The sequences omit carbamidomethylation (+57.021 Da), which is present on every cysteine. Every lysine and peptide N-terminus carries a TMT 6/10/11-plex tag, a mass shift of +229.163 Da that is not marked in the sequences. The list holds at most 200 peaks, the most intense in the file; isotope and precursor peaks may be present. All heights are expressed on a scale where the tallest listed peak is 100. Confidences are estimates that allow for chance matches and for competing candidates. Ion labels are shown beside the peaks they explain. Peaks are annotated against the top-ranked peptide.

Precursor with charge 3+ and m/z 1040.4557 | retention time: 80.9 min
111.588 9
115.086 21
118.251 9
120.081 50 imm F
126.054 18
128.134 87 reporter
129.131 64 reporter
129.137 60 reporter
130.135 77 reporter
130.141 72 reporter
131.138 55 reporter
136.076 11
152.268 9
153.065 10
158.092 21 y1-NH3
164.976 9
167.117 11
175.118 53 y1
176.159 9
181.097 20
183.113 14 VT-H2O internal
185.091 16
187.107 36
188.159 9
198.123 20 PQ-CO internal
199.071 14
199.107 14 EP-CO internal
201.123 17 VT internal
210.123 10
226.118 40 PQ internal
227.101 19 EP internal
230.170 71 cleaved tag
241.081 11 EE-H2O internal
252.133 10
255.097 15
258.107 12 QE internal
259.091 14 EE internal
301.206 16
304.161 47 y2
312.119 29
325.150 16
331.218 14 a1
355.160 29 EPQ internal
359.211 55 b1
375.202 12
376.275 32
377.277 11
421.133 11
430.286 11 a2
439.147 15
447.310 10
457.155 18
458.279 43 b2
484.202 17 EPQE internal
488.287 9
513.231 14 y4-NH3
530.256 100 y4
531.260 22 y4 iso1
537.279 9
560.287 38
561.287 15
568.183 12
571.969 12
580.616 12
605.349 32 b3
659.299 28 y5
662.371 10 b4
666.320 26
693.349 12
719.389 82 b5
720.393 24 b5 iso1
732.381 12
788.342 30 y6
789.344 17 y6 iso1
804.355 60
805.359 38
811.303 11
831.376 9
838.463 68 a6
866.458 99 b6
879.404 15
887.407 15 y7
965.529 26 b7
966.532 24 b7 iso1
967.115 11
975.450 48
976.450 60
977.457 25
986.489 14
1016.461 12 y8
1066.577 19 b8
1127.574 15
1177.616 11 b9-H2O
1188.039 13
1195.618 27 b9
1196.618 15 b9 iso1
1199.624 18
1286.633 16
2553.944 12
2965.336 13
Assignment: EVFGGFVTEPQEES(ph)EEEVEEPEER
Assignment confidence: 0.99
Modified residues: phosphorylation on S14
Calculated mass: 3118.3383 Da
Precursor error: +2.2 ppm
Backbone bonds with an ion: 16 of 23
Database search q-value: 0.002
Species: Homo sapiens
Specificity: one end was not made by the enzyme

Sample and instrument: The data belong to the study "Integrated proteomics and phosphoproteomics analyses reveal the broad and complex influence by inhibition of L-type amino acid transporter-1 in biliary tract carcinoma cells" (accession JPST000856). Sample species: Homo sapiens. Recorded for this sample: strain: KKU-213; material: biliary tract cancer cells; extract: IMAC phosphopeptide enrichment. The sample was digested using trypsin. Run on Q Exactive.